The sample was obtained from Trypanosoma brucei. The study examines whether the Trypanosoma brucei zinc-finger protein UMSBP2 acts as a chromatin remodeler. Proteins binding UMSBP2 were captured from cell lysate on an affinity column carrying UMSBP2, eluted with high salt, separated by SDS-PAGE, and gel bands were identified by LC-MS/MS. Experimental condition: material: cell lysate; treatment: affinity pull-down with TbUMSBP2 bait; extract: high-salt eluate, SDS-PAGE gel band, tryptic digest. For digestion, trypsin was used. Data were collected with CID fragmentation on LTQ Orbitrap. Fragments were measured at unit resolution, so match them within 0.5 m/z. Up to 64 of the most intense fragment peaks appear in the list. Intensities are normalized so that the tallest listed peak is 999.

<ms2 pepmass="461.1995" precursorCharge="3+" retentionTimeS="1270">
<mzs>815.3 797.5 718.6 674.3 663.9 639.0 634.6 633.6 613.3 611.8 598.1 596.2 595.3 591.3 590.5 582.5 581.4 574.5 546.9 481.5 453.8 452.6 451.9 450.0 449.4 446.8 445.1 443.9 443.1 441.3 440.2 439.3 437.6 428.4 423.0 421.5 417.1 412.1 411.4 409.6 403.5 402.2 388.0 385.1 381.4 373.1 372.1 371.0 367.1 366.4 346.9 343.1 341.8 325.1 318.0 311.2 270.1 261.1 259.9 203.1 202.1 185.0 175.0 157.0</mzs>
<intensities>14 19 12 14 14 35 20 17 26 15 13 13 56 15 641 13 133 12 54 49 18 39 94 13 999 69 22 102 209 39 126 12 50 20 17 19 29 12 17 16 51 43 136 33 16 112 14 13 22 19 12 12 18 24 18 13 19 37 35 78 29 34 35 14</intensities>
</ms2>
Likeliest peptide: DSSMSAYM(ox)MSKK
Probability: 0.75
Other candidates: DSSMSAYMM(ox)SKK, probability 0.20
Source protein: Heat shock protein 83 (Tb10.26.1080, Q389P1); Location: 596-607
Peaks accounted for for the leading candidate:
590.5,y10++
388.0,y10-H2O+++
581.4,y10-H2O++
203.1,b2
546.9,y9++
481.5,y8++
402.2,y6++
185.0,b2-H2O